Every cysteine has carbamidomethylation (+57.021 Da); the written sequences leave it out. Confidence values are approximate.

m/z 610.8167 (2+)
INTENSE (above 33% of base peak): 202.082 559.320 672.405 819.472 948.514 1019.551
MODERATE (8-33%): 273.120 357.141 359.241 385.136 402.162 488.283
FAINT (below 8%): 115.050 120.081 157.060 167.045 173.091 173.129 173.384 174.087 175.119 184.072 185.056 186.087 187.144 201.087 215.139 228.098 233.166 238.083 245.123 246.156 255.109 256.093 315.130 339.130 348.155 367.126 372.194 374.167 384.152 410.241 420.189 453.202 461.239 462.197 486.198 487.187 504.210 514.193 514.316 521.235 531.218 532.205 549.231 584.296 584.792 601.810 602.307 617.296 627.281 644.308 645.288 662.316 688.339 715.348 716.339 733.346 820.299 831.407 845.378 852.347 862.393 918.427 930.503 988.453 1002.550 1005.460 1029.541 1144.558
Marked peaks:
175.119  y1+
246.156  y2+
359.241  y3+
488.283  y4+
559.320  y5+
672.405  y6+
819.472  y7+
410.241  y7++
948.514  y8+
1019.551  y9+
202.082  b2+
273.120  b3+
402.162  b4+
549.231  b5+
662.316  b6+
733.346  b7+
862.393  b8+
930.503  y8-H2O+
184.072  b2-H2O+
185.056  b2-NH3+
255.109  b3-H2O+
256.093  b3-NH3+
384.152  b4-H2O+
385.136  b4-NH3+
531.218  b5-H2O+
532.205  b5-NH3+
644.308  b6-H2O+
645.288  b6-NH3+
715.348  b7-H2O+
174.087  a2+
245.123  a3+
374.167  a4+
521.235  a5+
601.810  p-H2O++
602.307  p-NH3++
173.091  int AE-CO
186.087  int NA
201.087  int AE
315.130  int NAE
348.155  int AEF
461.239  int AEFL
462.197  int NAEF
120.081  imm F
Best candidate: SNAEFLAEIAR, probability 0.99
Modifications: none; Formula: C53H85N15O18; Calculated monoisotopic mass: 1219.6197 Da; Intensity explained: 86%; Bonds covered: 9 of 10; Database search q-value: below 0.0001; Observed mass: 1219.619 Da; Stretches of unproven order: S1-N2

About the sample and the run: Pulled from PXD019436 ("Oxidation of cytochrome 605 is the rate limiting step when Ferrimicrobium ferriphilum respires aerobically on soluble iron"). The sample originates from Ferrimicrobium acidiphilum DSM 19497. Cells lysed in 1% SDS with sonication, reduced with TCEP, alkylated with iodoacetamide, chloroform-methanol precipitated, trypsin digested, SepPak cleaned, basic reverse phase fractionated into 12 fractions; nano C18 LC on Orbitrap Fusion, DDA HCD. Sample details: strain: DSM 19497; material: cells. Peptides were generated by digestion with trypsin. Data were collected with HCD fragmentation on Orbitrap Fusion.